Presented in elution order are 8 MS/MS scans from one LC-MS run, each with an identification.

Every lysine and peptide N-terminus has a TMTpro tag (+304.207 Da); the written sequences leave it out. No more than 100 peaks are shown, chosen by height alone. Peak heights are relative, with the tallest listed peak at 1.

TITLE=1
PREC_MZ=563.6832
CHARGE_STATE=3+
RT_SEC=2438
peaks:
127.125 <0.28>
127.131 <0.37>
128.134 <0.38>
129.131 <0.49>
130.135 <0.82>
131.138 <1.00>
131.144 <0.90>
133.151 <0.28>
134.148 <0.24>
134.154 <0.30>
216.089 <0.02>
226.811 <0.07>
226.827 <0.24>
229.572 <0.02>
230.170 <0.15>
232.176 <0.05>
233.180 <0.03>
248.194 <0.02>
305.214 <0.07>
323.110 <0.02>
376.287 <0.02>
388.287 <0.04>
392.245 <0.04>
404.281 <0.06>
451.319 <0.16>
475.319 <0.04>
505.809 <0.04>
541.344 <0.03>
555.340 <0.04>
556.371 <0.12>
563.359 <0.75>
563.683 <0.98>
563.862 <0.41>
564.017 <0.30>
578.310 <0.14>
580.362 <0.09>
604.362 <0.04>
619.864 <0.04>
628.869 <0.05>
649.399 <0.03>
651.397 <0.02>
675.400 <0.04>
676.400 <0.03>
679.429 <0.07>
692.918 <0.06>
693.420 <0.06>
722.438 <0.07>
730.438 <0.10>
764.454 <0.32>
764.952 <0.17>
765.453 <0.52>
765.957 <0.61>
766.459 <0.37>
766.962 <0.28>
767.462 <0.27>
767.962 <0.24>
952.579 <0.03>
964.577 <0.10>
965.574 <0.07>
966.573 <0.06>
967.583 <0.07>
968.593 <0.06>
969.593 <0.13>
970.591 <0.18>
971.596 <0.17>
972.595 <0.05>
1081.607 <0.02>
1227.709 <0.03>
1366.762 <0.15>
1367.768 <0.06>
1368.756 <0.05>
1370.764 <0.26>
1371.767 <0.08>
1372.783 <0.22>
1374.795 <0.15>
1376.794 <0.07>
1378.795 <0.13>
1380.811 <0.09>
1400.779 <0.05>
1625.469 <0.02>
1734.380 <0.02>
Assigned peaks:
mz,ion
127.125,reporter ion
127.131,reporter ion
128.134,reporter ion
129.131,reporter ion
130.135,reporter ion
131.138,reporter ion
131.144,reporter ion
133.151,reporter ion
134.148,reporter ion
134.154,reporter ion
305.214,intact tag
392.245,b1
451.319,y1
505.809,b4²⁺
555.340,b5²⁺
556.371,y4²⁺
563.683,precursor³⁺
564.017,precursor³⁺ 13C
578.310,b3
580.362,y2
619.864,b6²⁺
649.399,y6²⁺
679.429,y3
Best match: SADKVEK, probability 90%
Chemical formula: C56[13C]21H132N12[15N]6O22
Calculated mass: 1688.0290 Da
Error: -0.7 ppm
Explained intensity: 49%
Bond coverage: 5 of 6

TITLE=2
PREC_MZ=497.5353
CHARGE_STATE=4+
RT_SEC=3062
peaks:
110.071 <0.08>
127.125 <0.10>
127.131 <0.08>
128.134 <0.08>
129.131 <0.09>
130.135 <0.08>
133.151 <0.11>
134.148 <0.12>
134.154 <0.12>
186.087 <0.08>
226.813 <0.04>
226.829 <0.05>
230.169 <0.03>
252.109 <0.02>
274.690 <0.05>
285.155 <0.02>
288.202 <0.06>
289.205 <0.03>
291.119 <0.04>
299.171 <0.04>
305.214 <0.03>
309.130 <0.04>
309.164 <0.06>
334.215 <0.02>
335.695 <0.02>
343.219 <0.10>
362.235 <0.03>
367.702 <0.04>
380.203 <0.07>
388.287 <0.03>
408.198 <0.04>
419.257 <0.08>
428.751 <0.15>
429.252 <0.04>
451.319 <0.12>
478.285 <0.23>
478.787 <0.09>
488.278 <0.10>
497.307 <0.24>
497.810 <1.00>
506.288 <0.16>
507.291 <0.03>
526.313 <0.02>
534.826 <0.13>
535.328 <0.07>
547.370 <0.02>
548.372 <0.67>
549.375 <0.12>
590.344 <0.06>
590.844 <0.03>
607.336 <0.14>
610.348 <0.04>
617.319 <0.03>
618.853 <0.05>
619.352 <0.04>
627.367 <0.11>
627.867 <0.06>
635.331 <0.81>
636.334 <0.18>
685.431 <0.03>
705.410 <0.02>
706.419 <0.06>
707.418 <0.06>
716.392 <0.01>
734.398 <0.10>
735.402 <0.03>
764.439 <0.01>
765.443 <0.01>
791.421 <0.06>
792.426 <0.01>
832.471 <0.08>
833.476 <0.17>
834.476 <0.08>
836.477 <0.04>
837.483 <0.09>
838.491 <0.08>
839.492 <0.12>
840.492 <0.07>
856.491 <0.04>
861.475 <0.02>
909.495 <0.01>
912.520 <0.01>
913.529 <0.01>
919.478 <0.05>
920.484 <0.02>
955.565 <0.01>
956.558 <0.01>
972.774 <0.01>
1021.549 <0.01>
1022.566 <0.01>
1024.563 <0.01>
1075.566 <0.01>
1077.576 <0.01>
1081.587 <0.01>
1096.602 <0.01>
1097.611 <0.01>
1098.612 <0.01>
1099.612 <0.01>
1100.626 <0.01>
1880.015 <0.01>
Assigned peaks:
mz,ion
110.071,immonium H
127.125,reporter ion
127.131,reporter ion
128.134,reporter ion
129.131,reporter ion
130.135,reporter ion
133.151,reporter ion
134.148,reporter ion
134.154,reporter ion
186.087,GQ internal
252.109,NH internal
274.690,y2²⁺
285.155,VGQ internal
299.171,GQL internal
305.214,intact tag
309.130,GNH internal
343.219,y3²⁺
362.235,b1
408.198,VGNH internal
419.257,b2
428.751,y5²⁺
429.252,y5²⁺ 13C
451.319,y1
478.285,y6²⁺
478.787,y6²⁺ 13C
488.278,b3-H2O
506.288,b3
507.291,b3 13C
526.313,y7-NH3²⁺
534.826,y7²⁺
535.328,y7²⁺ 13C
548.372,y2
549.375,y2 13C
590.344,y8-NH3²⁺
590.844,y8-NH3²⁺ 13C
607.336,a4
617.319,b4-H2O
618.853,y9-NH3²⁺
619.352,y9-NH3²⁺ 13C
627.367,y9²⁺
627.867,y9²⁺ 13C
635.331,b4
636.334,b4 13C
685.431,y3
716.392,b5-H2O
734.398,b5
735.402,b5 13C
791.421,b6
792.426,b6 13C
856.491,y5
919.478,b7
920.484,b7 13C
955.565,y6
Best match: GGSEVGQLVGNHPK, probability 99%
Chemical formula: C74[13C]14H145N21[15N]4O26
Calculated mass: 1986.1144 Da
Error: -1.1 ppm
Explained intensity: 65%
Bond coverage: 12 of 13

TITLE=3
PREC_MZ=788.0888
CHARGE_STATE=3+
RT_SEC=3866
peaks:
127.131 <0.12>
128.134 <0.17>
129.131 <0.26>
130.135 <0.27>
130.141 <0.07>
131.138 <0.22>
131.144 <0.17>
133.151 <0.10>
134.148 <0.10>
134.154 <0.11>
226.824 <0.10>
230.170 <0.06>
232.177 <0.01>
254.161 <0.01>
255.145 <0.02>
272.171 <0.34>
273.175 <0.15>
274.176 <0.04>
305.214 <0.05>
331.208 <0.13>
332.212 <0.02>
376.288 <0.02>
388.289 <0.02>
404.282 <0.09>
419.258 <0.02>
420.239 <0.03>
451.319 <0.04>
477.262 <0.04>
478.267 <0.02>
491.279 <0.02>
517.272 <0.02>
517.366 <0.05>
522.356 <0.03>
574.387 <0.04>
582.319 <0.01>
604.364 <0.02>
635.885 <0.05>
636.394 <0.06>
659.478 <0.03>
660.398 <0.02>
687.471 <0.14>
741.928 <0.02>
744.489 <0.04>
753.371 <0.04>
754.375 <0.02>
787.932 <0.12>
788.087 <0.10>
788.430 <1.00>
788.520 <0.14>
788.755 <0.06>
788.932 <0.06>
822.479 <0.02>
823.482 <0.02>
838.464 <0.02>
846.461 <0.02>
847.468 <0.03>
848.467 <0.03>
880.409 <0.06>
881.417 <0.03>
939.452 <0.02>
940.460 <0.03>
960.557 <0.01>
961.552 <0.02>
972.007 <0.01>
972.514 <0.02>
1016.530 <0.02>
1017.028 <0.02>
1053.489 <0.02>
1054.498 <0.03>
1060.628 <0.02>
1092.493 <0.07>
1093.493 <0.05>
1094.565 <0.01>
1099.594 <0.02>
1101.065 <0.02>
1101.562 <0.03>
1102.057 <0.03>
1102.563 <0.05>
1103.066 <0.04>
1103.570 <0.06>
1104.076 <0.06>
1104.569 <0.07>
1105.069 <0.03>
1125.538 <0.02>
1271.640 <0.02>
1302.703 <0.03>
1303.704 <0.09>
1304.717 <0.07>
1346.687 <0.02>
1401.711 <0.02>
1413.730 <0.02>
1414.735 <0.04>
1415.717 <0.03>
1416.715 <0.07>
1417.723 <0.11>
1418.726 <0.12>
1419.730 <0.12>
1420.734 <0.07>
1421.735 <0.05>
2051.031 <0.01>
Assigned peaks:
mz,ion
127.131,reporter ion
128.134,reporter ion
129.131,reporter ion
130.135,reporter ion
130.141,reporter ion
131.138,reporter ion
131.144,reporter ion
133.151,reporter ion
134.148,reporter ion
134.154,reporter ion
305.214,intact tag
331.208,y3
332.212,y3 13C
420.239,b1
491.279,b2
517.272,y5
604.364,b3
635.885,b6²⁺
741.928,b8²⁺
788.087,precursor³⁺
838.464,b5
880.409,y8
881.417,y8 13C
972.007,y15²⁺
972.514,y15²⁺ 13C
1016.530,b13²⁺
1017.028,b13²⁺ 13C
1092.493,y10
1093.493,y10 13C
1094.565,b15²⁺
Best match: DALYAKPDFSEADGVR, probability 99%
Chemical formula: C93[13C]14H166N22[15N]4O33
Calculated mass: 2361.2462 Da
Error: -0.7 ppm
Explained intensity: 35%
Bond coverage: 9 of 15

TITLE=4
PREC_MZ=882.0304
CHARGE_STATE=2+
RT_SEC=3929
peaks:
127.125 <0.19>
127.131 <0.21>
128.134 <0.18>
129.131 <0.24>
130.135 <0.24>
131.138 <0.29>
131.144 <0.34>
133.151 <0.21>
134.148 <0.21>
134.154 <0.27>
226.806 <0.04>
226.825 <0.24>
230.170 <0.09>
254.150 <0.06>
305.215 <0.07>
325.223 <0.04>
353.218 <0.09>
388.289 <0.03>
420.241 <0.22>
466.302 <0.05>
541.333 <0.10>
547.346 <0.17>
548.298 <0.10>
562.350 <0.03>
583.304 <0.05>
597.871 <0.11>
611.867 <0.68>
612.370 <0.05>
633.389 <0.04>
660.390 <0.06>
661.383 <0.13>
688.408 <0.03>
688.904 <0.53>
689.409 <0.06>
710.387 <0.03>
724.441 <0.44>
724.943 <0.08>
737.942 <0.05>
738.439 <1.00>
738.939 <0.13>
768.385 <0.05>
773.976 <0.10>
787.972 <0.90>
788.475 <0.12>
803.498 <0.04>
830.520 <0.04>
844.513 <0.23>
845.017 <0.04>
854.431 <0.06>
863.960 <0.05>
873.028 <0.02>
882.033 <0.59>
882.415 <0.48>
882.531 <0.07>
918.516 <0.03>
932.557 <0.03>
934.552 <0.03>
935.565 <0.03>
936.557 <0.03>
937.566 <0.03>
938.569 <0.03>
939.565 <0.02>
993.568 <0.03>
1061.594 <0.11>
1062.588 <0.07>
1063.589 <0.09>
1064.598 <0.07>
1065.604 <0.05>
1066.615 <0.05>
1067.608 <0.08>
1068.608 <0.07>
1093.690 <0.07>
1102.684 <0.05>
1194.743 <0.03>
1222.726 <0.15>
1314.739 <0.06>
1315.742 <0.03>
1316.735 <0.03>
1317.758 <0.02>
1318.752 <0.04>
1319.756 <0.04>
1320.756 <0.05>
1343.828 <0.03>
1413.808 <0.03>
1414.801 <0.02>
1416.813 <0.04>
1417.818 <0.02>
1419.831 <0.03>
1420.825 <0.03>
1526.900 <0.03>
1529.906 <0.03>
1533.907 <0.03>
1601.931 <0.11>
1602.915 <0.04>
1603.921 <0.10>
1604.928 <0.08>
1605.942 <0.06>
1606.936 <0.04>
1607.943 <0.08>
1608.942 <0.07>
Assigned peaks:
mz,ion
127.125,reporter ion
127.131,reporter ion
128.134,reporter ion
129.131,reporter ion
130.135,reporter ion
131.138,reporter ion
131.144,reporter ion
133.151,reporter ion
134.148,reporter ion
134.154,reporter ion
254.150,PGV internal
305.215,intact tag
353.218,PGVV internal
420.241,b1
466.302,PGVVI internal
541.333,y6
548.298,b2
562.350,KE internal
611.867,b5²⁺
612.370,b5²⁺ 13C
633.389,a3
660.390,b6²⁺
661.383,b3
688.904,b7²⁺
689.409,b7²⁺ 13C
738.439,b8²⁺
738.939,b8²⁺ 13C
787.972,b9²⁺
788.475,b9²⁺ 13C
803.498,QLKE internal
844.513,b10²⁺
845.017,b10²⁺ 13C
873.028,precursor-H2O²⁺
882.033,precursor²⁺
882.531,precursor²⁺ 13C
1093.690,b4
1102.684,y8
1222.726,b5
1343.828,y10
Best match: DQLKEPGVVIG, probability 99%
Chemical formula: C67[13C]14H137N15[15N]4O23
Calculated mass: 1762.0486 Da
Error: -1.3 ppm
Explained intensity: 66%
Bond coverage: 10 of 10

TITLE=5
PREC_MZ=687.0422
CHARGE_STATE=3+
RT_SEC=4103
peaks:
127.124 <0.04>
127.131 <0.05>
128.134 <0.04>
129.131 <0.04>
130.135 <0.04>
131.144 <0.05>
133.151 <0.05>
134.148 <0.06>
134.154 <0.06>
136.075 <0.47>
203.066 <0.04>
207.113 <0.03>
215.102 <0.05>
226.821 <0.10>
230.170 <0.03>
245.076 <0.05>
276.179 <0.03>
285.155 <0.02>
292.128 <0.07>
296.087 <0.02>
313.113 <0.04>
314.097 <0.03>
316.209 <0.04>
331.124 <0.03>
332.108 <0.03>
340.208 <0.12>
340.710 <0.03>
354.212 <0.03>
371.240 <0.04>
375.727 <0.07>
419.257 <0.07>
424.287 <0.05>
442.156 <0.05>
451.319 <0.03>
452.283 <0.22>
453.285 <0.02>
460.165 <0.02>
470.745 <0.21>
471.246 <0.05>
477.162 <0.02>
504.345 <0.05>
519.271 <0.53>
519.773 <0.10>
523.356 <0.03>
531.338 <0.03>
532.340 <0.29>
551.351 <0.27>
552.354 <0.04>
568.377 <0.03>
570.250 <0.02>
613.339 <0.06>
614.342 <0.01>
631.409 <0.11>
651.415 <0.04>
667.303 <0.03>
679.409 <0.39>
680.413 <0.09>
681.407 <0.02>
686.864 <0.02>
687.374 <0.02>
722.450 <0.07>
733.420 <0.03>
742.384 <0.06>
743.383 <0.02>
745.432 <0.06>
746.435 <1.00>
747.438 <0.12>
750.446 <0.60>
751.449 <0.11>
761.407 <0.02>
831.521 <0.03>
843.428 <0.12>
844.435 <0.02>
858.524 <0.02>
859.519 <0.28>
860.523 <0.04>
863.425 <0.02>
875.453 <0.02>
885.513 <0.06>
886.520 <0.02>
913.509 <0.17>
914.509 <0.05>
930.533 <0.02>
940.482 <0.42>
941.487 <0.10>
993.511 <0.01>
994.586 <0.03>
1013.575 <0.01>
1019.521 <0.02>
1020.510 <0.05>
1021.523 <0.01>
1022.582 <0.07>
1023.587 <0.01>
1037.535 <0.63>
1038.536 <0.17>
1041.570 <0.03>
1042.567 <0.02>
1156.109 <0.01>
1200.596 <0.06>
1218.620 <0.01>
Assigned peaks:
mz,ion
127.124,reporter ion
127.131,reporter ion
128.134,reporter ion
129.131,reporter ion
130.135,reporter ion
131.144,reporter ion
133.151,reporter ion
134.148,reporter ion
134.154,reporter ion
136.075,immonium Y
215.102,VD internal
354.212,y3-NH3
371.240,y3
419.257,b2
470.745,y8²⁺
471.246,y8²⁺ 13C
504.345,a3
519.271,y9²⁺
519.773,y9²⁺ 13C
532.340,b3
570.250,PTENQ internal
613.339,y5
614.342,y5 13C
631.409,b4
667.303,PPTENQ internal
742.384,y6
743.383,y6 13C
746.435,b5
747.438,b5 13C
831.521,a6
843.428,y7
844.435,y7 13C
859.519,b6
860.523,b6 13C
940.482,y8
941.487,y8 13C
994.586,a7
1019.521,y9-H2O
1020.510,y9-NH3
1022.582,b7
1023.587,b7 13C
1037.535,y9
1038.536,y9 13C
1200.596,y10
Best match: GGIVDIYPPTENQPVR, probability 99%
Chemical formula: C86[13C]7H148N22[15N]2O28
Calculated mass: 2058.1070 Da
Error: -1.1 ppm
Explained intensity: 62%
Bond coverage: 11 of 15

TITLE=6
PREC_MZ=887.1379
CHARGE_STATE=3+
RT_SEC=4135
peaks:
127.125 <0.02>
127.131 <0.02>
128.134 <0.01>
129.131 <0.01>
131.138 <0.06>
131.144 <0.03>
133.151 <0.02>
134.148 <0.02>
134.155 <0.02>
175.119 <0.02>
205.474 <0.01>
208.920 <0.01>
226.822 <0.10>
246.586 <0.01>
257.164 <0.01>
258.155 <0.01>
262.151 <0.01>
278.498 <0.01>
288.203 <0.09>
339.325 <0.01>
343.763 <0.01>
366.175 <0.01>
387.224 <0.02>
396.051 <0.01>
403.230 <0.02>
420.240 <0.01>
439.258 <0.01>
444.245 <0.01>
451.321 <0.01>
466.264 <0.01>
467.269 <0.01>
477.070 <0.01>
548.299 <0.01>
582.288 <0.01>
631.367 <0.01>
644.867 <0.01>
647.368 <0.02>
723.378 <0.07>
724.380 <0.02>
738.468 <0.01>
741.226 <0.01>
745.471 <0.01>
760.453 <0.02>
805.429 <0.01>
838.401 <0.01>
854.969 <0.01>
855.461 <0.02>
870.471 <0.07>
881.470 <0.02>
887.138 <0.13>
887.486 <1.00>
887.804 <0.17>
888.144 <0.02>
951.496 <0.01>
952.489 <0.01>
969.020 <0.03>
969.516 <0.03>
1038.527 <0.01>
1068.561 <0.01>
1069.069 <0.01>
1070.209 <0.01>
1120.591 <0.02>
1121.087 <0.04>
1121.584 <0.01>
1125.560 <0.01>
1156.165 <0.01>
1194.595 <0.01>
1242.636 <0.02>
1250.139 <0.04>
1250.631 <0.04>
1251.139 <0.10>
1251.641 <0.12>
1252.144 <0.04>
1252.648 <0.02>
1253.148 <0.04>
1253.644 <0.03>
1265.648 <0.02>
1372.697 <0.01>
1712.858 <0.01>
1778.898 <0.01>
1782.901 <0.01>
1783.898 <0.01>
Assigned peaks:
mz,ion
127.125,reporter ion
127.131,reporter ion
128.134,reporter ion
129.131,reporter ion
131.138,reporter ion
131.144,reporter ion
133.151,reporter ion
134.148,reporter ion
134.155,reporter ion
175.119,y1
262.151,y2
420.240,b1
439.258,b5²⁺
466.264,b6-NH3²⁺
644.867,b10²⁺
723.378,y6
724.380,y6 13C
805.429,b13²⁺
838.401,y7
854.969,b14²⁺
881.470,precursor-NH3³⁺
887.138,precursor³⁺
951.496,y8
969.020,b16²⁺
969.516,b16²⁺ 13C
1068.561,b18²⁺
1069.069,b18²⁺ 13C
1120.591,y21²⁺
1121.087,y21²⁺ 13C
1121.584,y21²⁺ 13C2
1782.901,y17
1783.898,y17 13C
Best match: DTSLRAPSGVYGTVIDAQVYSR, probability 90%
Chemical formula: C110[13C]7H188N30[15N]2O38
Calculated mass: 2658.3938 Da
Error: -0.7 ppm
Explained intensity: 25%
Bond coverage: 10 of 21

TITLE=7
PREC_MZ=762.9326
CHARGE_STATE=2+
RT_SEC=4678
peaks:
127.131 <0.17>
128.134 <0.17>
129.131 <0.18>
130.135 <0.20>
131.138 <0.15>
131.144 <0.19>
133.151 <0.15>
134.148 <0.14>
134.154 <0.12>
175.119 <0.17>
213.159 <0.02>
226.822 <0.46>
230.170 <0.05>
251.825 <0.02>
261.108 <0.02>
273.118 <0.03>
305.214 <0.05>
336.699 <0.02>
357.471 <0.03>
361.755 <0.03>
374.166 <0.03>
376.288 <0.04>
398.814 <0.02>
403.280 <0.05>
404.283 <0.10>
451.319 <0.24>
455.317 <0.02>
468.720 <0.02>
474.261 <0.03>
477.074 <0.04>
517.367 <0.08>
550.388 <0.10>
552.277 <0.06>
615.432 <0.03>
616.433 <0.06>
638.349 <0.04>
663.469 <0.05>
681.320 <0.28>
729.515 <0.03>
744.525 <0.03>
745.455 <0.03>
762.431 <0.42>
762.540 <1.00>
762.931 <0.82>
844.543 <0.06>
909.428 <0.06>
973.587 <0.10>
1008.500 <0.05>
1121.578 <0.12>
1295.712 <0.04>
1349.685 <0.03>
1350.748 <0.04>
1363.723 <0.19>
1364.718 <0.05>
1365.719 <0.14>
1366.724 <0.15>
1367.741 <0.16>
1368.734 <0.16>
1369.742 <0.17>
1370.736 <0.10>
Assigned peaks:
mz,ion
127.131,reporter ion
128.134,reporter ion
129.131,reporter ion
130.135,reporter ion
131.138,reporter ion
131.144,reporter ion
133.151,reporter ion
134.148,reporter ion
134.154,reporter ion
175.119,y1
273.118,y2-NH3
305.214,intact tag
376.288,a1
404.283,b1
517.367,b2
552.277,y4
616.433,b3
681.320,y5
729.515,b4
762.931,precursor²⁺
844.543,b5
909.428,y7
973.587,b6
1008.500,y8
1121.578,y9
1350.748,b9
Best match: VIVLDEVYDR, probability 99%
Chemical formula: C63[13C]7H114N14[15N]2O21
Calculated mass: 1523.8520 Da
Error: -0.9 ppm
Explained intensity: 47%
Bond coverage: 7 of 9

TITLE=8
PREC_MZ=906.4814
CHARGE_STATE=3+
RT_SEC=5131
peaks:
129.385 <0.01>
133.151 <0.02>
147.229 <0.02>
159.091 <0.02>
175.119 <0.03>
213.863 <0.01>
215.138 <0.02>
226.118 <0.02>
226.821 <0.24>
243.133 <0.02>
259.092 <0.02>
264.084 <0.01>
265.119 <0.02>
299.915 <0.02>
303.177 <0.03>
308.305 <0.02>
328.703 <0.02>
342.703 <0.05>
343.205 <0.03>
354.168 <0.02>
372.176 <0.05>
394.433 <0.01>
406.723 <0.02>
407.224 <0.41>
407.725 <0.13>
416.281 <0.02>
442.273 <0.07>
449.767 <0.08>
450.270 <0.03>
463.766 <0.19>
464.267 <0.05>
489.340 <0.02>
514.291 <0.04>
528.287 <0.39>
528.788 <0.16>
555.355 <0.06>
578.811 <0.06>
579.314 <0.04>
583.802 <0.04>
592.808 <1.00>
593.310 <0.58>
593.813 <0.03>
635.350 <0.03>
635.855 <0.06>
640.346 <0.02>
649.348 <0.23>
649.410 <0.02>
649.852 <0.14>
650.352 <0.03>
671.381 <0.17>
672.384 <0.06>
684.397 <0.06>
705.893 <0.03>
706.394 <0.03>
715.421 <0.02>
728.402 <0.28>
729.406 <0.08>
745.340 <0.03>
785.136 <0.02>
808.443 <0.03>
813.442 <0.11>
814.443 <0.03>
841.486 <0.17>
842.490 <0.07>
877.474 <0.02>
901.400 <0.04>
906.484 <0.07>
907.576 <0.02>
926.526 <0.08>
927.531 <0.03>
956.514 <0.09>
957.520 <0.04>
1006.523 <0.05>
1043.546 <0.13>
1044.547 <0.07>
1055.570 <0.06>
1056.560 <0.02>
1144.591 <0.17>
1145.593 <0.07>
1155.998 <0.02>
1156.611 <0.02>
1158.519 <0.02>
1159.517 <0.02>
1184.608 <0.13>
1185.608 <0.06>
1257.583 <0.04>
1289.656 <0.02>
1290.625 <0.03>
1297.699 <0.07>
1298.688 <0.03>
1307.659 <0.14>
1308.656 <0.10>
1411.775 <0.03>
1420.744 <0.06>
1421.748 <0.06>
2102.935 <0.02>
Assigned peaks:
mz,ion
133.151,reporter ion
175.119,y1
215.138,LE-CO internal
226.118,GPA internal
243.133,LE internal
259.092,EE internal
265.119,YT internal
303.177,y2
342.703,b3²⁺
343.205,b3²⁺ 13C
354.168,LEE-H2O internal
372.176,LEE internal
407.224,b4²⁺
407.725,b4²⁺ 13C
442.273,b1
463.766,b5²⁺
464.267,b5²⁺ 13C
528.287,b6²⁺
528.788,b6²⁺ 13C
555.355,b2
583.802,b7-H2O²⁺
592.808,b7²⁺
593.310,b7²⁺ 13C
593.813,b7²⁺ 13C2
640.346,b8-H2O²⁺
649.348,b8²⁺
649.852,b8²⁺ 13C
650.352,b8²⁺ 13C2
671.381,y6
672.384,y6 13C
684.397,b3
705.893,b9²⁺
706.394,b9²⁺ 13C
728.402,y7
729.406,y7 13C
813.442,b4
814.443,b4 13C
841.486,y8
842.490,y8 13C
906.484,precursor³⁺
926.526,b5
927.531,b5 13C
956.514,y9
957.520,y9 13C
1043.546,y10
1044.547,y10 13C
1055.570,b6
1144.591,y11
1145.593,y11 13C
1156.611,a7
1184.608,b7
1185.608,b7 13C
1289.656,y12-H2O
1290.625,y12-NH3
1297.699,b8
1307.659,y12
1308.656,y12 13C
1420.744,y13
1421.748,y13 13C
Best match: HLEEIEEILYTSDLGPATVQR, probability 99%
Chemical formula: C114[13C]7H194N28[15N]2O40
Calculated mass: 2716.4244 Da
Error: -0.8 ppm
Explained intensity: 84%
Bond coverage: 17 of 20

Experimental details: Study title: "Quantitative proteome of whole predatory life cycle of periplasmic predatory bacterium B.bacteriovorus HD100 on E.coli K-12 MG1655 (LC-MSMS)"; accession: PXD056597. organism=Bdellovibrio bacteriovorus HD100. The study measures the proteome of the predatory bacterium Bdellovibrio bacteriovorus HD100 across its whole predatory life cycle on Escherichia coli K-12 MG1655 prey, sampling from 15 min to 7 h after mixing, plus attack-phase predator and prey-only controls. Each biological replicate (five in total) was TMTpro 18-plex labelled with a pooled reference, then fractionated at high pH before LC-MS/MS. The sample: strain: HD100 and K-12 MG1655; material: cell pellet; genotype: wild type; medium: Ca/HEPES buffer. Proteolytic enzyme: trypsin. Measured on Orbitrap Fusion Lumos.